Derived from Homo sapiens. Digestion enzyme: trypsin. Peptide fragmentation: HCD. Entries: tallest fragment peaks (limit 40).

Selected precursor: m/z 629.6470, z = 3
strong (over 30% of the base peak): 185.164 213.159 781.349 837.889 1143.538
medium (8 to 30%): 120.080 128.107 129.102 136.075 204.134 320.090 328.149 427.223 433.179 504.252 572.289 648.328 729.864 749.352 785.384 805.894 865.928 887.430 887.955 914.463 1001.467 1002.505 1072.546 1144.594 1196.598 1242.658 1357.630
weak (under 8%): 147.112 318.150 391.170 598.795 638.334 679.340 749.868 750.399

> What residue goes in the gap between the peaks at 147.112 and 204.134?
The separation is 57.022, consistent with glycine (G) at residue mass 57.021.

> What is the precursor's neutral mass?
Taking the proton mass 1.00728 off the m/z and then multiplying by 3 gives 1885.919 Da.

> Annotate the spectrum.
y_1 +K: 147.112
y_2 +G: 204.134
y_6: 785.384
y_8 +SE: 1001.467
y_10 +AA: 1143.538
y_12 +DV: 1357.630
y_14++ +GM(+15.99): 781.349
y_15++ +I: 837.889
y_16++ +V: 887.430
b_2 +IV: 213.159
y_1-H2O: 129.102
y_14-CH4SO++: 749.352
y_15-CH4SO++: 805.894
a_2: 185.164
internal GM(+15.99)D: 320.090
imm F: 120.080
imm Y: 136.075

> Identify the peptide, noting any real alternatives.
IVIGM(+15.99)DVAASEFYRDGK
Probability correct: 99%

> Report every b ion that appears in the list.
b2.

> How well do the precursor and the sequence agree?
The m/z calculates to 629.6487, so the error is -2.8 ppm.